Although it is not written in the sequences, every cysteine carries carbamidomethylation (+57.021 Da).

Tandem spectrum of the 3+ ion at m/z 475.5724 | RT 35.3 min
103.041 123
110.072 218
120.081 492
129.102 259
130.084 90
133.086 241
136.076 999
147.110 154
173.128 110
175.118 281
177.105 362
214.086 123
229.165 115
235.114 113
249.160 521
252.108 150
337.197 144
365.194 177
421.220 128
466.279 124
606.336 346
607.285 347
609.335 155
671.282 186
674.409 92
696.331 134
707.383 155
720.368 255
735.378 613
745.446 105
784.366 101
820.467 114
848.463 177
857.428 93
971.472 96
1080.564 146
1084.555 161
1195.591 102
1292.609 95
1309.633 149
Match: YILGGHIADYM[Oxidation]R
Estimated confidence: 0.90
PTMs: oxidation on M11; Elemental formula: C64H97N17O18S; Calculated monoisotopic mass: 1423.6918 Da; Intensity explained: 43%; Bond coverage: 4 of 11; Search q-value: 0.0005; Measured neutral mass: 1423.695 Da
Identified fragments: immonium H 110.072; immonium Y 136.076; y1 175.118; a2 249.160; int. GGH 252.108; int. LGGH 365.194; y11^3 421.220; y5-64 607.285; y5 671.282; y6-64 720.368; y6 784.366; y7-64 857.428; y9-64 971.472; y10-64 1084.555

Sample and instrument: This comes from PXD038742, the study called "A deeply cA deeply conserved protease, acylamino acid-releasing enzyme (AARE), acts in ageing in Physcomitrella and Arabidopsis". The sample: organism: Physcomitrella patens. Protease: trypsin. The experiment used Q Exactive as its mass spectrometer.